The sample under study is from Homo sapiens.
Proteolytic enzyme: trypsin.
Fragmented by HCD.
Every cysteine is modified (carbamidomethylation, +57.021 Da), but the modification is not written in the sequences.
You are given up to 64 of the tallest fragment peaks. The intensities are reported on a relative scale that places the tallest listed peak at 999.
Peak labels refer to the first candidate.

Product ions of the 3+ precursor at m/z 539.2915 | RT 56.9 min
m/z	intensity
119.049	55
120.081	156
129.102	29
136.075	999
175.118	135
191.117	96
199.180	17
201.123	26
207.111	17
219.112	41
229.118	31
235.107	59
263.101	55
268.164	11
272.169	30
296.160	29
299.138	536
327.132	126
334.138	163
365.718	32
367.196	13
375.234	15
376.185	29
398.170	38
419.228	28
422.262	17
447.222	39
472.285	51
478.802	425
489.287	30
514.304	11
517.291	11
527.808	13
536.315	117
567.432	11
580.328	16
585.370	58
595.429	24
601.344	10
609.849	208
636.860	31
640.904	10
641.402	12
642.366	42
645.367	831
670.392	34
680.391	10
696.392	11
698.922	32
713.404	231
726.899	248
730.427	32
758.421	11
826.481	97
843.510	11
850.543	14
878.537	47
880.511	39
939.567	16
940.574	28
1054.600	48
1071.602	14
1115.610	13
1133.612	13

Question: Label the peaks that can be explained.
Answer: 175.118 = y(1) +R | 375.234 = y(3) +VT | 730.427 = y(6) +AQR | 365.718 = y(6)^2+ | 843.510 = y(7) +I | 422.262 = y(7)^2+ | 478.802 = y(8)^2+ +L | 536.315 = y(9)^2+ +D | 609.849 = y(10)^2+ +F | 645.367 = y(11)^2+ +A | 726.899 = y(12)^2+ +Y | 327.132 = b(2) +YY | 398.170 = b(3) +A | 514.304 = y(4)-NH3 | 642.366 = y(5)-NH3 | 713.404 = y(6)-NH3 | 826.481 = y(7)-NH3 | 939.567 = y(8)-NH3 | 1054.600 = y(9)-NH3 | 636.860 = y(11)-NH3^2+ | 299.138 = a(2) | 191.117 = int AF-CO | 201.123 = int VT | 207.111 = int YA-CO | 219.112 = int AF | 229.118 = int DL | 235.107 = int YA | 263.101 = int FD | 334.138 = int AFD | 376.185 = int FDL | 447.222 = int AFDL | 120.081 = Imm-F | 136.075 = Imm-Y

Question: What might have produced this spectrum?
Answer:
#1 YYAFDLIAQRVTR (prob. 99%)

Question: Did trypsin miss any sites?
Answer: The count is 1, after R10.